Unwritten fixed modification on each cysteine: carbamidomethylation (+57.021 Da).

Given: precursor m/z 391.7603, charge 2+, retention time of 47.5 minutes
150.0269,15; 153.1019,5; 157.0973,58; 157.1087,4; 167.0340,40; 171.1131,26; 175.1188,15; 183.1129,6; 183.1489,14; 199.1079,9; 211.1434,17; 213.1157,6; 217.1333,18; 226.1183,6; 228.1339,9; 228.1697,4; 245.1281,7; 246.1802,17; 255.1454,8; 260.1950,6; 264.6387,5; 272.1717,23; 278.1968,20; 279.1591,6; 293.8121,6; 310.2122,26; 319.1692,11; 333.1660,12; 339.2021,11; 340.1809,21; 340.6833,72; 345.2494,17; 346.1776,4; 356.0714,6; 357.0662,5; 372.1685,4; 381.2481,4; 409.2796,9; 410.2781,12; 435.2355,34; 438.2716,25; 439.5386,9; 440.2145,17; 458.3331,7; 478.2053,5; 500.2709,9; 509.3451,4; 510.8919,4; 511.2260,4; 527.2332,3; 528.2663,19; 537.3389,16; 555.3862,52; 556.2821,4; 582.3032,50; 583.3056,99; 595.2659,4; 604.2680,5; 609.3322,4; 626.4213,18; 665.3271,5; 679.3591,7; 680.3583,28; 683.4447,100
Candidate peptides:
1. VGAPIVVK, 99%
Modified residues: none; Formula: C37H67N9O9; Monoisotopic mass: 781.5062 Da; Precursor error: -0.2 ppm; Backbone bonds with an ion: 6 of 7; Protein match: Phosphoribosylamine--glycine ligase (purD, O66949); Residues: 136-143; Protein's organism: Aquifex aeolicus; Observed mass: 781.506 Da; Order taken from the database: V7-K8
Annotated peaks: 157.0973 -> b2; 226.1183 -> int GAP; 228.1339 -> b3; 228.1697 -> y2-H2O; 246.1802 -> y2; 278.1968 -> y5++; 310.2122 -> int PIV; 339.2021 -> int GAPI; 345.2494 -> y3; 381.2481 -> int APIV; 409.2796 -> int PIVV; 410.2781 -> a5; 438.2716 -> b5; 458.3331 -> y4; 509.3451 -> a6; 537.3389 -> b6; 555.3862 -> y5; 626.4213 -> y6; 683.4447 -> y7

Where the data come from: The sample is from Aquifex aeolicus. Enzyme: trypsin. Instrument = Q Exactive; fragmentation = HCD.